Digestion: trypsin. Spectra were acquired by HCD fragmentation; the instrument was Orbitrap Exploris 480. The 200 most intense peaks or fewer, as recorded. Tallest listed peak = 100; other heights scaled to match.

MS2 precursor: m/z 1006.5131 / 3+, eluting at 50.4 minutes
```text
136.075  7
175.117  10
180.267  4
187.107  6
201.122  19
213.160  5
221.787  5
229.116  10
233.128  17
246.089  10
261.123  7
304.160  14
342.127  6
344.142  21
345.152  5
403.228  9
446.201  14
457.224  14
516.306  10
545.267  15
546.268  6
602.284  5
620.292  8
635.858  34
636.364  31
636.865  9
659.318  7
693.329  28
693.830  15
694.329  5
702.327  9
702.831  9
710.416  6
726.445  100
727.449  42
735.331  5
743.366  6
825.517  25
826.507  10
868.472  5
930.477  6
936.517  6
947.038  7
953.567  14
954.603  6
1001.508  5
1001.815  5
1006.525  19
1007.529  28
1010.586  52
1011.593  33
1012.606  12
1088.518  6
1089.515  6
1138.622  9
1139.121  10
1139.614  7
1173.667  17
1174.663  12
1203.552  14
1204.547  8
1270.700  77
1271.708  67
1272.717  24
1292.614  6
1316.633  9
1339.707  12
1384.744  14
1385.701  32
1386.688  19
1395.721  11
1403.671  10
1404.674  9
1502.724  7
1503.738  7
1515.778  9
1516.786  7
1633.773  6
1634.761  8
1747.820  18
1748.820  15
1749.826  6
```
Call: DIDLYNKPEDISVMNPYGQVPILVER (0.99)
Calculated monoisotopic mass: 3016.5216 Da
Matched intensity: 79%
Stretches of unproven order: D1-I2, N6-E9, P21-I22
Ion assignments:
726.45 → y6
1270.70 → y11
1271.71 → y11+i
1010.59 → y9
727.45 → y6+i
635.86 → y11(2+)
1011.59 → y9+i
636.36 → y11(2+)+i
693.33 → b12-H2O(2+)
825.52 → y7
1272.72 → y11+2i
344.14 → b3
201.12 → a2
1747.82 → b15
1173.67 → y10
233.13 → int. PY-CO
693.83 → b12-H2O(2+)+i
1748.82 → b15+i
545.27 → int. PYGQV
1384.74 → y12
457.22 → b4
1203.55 → b10
304.16 → y2
446.20 → int. PYGQ
953.57 → y8
1174.66 → y10+i
1403.67 → b12
246.09 → int. MN
229.12 → b2
516.31 → y4
175.12 → y1
1515.78 → y13
403.23 → y3
1316.63 → b11
636.87 → y11(2+)+2i
702.83 → b12(2+)+i
702.33 → b12(2+)
1404.67 → b12+i
1204.55 → b10+i
620.29 → b5
1516.79 → y13+i
1503.74 → b13+i
1502.72 → b13
136.08 → imm Y
261.12 → int. PY
743.37 → b13-NH3(2+)
1088.52 → b9
342.13 → int. PED
1089.52 → b9+i
1749.83 → b15+2i
187.11 → int. SV
1633.77 → b14
546.27 → int. PYGQV+i
694.33 → b12-H2O(2+)+2i
213.16 → int. LV
602.28 → b10(2+)